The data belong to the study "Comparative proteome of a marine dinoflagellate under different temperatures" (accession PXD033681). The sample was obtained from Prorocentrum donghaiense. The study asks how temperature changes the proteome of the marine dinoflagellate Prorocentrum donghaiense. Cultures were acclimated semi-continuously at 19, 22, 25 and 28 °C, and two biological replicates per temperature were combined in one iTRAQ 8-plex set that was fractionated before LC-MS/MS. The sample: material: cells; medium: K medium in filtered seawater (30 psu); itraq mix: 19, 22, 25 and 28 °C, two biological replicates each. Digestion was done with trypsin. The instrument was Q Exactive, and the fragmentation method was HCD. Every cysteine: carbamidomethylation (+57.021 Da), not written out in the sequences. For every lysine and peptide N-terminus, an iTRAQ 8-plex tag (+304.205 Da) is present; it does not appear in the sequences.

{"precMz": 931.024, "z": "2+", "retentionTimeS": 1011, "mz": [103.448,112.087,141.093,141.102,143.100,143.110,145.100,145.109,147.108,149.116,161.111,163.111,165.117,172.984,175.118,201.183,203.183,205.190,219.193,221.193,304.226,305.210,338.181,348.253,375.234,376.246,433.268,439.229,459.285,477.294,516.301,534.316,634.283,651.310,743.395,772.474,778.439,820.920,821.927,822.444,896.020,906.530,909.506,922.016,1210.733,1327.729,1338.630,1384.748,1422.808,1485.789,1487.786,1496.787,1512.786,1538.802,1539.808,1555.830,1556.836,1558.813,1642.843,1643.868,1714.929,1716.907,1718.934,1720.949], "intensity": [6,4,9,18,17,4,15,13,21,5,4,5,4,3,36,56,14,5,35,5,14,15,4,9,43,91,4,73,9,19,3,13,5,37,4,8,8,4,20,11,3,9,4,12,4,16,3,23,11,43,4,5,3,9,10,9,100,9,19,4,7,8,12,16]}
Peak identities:
m/z 175.118: y1
m/z 338.181: y2
m/z 439.229: y3
m/z 651.310: y5
m/z 1327.729: y8
m/z 1384.748: y9
m/z 1485.789: y10
m/z 743.395: y10++
m/z 376.246: b1
m/z 477.294: b2
m/z 534.316: b3
m/z 778.439: b5
m/z 1210.733: b6
m/z 1422.808: b8
m/z 634.283: y5-NH3
m/z 459.285: b2-H2O
m/z 516.301: b3-H2O
m/z 348.253: a1
m/z 922.016: parent-H2O++
m/z 112.087: immonium R-NH3
m/z 305.210: cleaved tag
Potential peptides:
1. ATGPFKPDTYR, 99%
Modifications: only the fixed ones; Chemical formula: C71[13C]14H133N21[15N]2O23; Monoisotopic mass: 1860.0355 Da; Matched intensity: 43%; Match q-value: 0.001; Order not shown by the fragments: P4-F5, P7-D8